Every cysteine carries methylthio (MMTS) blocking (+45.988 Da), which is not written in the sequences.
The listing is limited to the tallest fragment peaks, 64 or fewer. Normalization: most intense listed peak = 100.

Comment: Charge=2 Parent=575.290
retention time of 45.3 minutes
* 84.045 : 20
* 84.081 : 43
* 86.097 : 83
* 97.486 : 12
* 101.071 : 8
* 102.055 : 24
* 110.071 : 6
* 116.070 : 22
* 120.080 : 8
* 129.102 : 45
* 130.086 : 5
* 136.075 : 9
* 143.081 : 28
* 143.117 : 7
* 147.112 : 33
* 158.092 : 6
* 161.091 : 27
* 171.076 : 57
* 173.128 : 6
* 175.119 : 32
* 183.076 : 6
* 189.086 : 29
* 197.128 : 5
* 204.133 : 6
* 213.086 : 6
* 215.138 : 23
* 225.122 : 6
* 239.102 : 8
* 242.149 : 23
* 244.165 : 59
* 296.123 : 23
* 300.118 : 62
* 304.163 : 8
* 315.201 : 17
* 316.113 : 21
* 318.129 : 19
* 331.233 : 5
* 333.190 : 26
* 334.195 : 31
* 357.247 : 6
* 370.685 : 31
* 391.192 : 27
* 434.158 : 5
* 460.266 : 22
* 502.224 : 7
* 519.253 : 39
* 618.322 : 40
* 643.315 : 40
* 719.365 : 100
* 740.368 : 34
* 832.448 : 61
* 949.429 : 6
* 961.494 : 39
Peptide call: STELTVQSER, probability 99%
PTMs: none
Intensity explained: 54%
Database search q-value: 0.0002
Residues whose order the peaks leave open: S1-T2
Fragment assignments: immonium E-H2O at 84.045; immonium L/I at 86.097; immonium Q at 101.071; immonium E at 102.055; y1-NH3 at 158.092; a2 at 161.091; b2-H2O at 171.076; y1 at 175.119; b2 at 189.086; int. LT-H2O at 197.128; int. LT at 215.138; b3-H2O at 300.118; y2 at 304.163; b3 at 318.129; y3 at 391.192; y4-NH3 at 502.224; y4 at 519.253; y5 at 618.322; y6 at 719.365; y7 at 832.448; y8 at 961.494

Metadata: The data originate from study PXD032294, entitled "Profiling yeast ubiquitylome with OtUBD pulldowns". The biological material was derived from Saccharomyces cerevisiae. Experimental condition: material: whole cell lysate, affinity pulldown eluate; medium: YPD; time: mid-exponential phase. Digestion enzyme: trypsin. Spectra from Q Exactive.